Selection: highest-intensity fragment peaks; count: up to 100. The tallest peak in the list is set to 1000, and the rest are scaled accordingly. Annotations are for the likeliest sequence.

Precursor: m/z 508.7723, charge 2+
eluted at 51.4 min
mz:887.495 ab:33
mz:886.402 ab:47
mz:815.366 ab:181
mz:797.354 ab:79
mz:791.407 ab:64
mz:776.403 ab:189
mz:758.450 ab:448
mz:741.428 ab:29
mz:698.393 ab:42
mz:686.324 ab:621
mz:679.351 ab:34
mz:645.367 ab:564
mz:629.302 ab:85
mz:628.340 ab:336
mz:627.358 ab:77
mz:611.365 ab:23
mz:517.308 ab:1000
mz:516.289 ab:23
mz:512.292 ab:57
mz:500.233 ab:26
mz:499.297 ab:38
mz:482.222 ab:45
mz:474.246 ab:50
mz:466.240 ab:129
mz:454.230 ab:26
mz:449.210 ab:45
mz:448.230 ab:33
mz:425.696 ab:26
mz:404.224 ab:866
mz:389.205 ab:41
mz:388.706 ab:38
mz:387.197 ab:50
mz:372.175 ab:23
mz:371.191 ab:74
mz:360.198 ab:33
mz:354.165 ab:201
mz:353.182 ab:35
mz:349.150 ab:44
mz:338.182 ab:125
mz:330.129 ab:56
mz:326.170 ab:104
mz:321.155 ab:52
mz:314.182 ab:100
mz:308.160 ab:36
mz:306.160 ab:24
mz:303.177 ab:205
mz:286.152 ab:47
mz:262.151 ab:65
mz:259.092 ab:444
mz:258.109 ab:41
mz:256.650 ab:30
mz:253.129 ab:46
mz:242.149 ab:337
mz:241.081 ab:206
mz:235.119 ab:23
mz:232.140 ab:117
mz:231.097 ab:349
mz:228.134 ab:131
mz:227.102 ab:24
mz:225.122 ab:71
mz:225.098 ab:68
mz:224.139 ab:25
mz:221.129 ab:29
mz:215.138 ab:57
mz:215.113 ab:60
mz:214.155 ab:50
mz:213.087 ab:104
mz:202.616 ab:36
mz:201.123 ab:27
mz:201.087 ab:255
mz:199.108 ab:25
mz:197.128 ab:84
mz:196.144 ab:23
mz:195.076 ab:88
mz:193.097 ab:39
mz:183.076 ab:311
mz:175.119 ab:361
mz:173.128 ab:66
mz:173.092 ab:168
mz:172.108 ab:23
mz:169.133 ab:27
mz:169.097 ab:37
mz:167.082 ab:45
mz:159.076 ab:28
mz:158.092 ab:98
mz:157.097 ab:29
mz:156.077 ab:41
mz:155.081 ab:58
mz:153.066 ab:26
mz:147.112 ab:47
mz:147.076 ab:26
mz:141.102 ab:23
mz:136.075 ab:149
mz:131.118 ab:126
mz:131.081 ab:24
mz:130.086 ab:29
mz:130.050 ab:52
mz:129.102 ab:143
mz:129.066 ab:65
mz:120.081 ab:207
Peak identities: y1 = 175.12, y2 = 232.14, y3 = 303.18, y4 = 404.22, y4^2 = 202.62, y5 = 517.31, y6 = 645.37, y7 = 758.45, y8 = 887.50, b2 = 259.09, b3 = 372.18, b4 = 500.23, y1-NH3 = 158.09, y2-NH3 = 215.11, y3-NH3 = 286.15, y4-NH3 = 387.20, y5-H2O = 499.30, y6-H2O = 627.36, y6-NH3 = 628.34, y6-H2O^2 = 314.18, y7-NH3 = 741.43, b2-H2O = 241.08, b3-H2O = 354.17, b4-H2O = 482.22, a2 = 231.10, internal AG = 129.07, internal TA-H2O = 155.08, internal TA = 173.09, internal IT-H2O = 197.13, internal LQ-CO = 214.16, internal IT = 215.14, internal LQ = 242.15, internal ELQ-H2O = 353.18, internal ELQ = 371.19
Match: EELQITAGR
Reliability: near certain
Formula: C42H73N13O16
Matched intensity: 58%
Precursor neutral mass: 1015.530 Da
Order not fixed by the main ion series: none

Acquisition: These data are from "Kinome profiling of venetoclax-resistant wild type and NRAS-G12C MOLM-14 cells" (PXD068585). The sample was taken from Homo sapiens. Sample details: strain: MOLM-14; material: cells; genotype: NRAS G12C; extract: multiplexed kinase inhibitor bead enrichment. Digestion protease: trypsin. The mass spectrometer used was Q Exactive HF, with HCD as the fragmentation method.